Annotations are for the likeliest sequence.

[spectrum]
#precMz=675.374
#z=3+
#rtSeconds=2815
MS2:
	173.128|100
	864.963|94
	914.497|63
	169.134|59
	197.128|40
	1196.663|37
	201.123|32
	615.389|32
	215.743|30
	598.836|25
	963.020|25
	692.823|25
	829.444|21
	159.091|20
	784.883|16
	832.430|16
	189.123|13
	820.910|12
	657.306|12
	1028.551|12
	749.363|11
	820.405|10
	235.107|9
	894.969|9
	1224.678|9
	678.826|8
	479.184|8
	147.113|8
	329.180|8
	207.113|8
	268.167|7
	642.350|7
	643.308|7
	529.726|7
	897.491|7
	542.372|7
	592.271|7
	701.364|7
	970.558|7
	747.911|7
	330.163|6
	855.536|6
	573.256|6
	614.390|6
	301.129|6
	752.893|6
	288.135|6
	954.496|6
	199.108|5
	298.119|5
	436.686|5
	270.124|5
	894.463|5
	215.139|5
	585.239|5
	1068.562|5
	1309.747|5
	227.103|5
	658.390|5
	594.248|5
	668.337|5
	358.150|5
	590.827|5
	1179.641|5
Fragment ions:
832.430	y7
1028.551	y9 +PV
1224.678	y11 +PV
747.911	y13²⁺ +NR
829.444	y14²⁺ +Y
864.963	y15²⁺ +A
914.497	y16²⁺ +V
963.020	y17²⁺ +P
642.350	y17³⁺
197.128	b2 +VP
897.491	b8
169.134	a2
268.167	internal PVA
Putative peptide: VPVAYNRPVPVSVNRPYP
P(correct): 99%
Chemical formula: C94H146N26O24; Intensity explained: 38%; Protein: Uncharacterized protein (HERILL_LOCUS8684, A0A7R8URU7); Residues: 375-392
Probable co-eluting peptide: SLEWNAAHPDHEIPEDQLRPTLK/4 at m/z 674.84, with y1 147.113, b2 201.123, b3 330.163, y7 855.536, y10 1196.663, y11 1309.747

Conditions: The biological source of the sample is Hermetia illucens. The sample: material: whole larvae; time: fifth-instar larvae, 24 h after challenge; treatment: untreated control; extract: 8 M urea lysate, ultrafiltration filtrate (peptides). Digestion protocol: none (no protease). Recorded with HCD fragmentation (instrument: Q Exactive HF-X).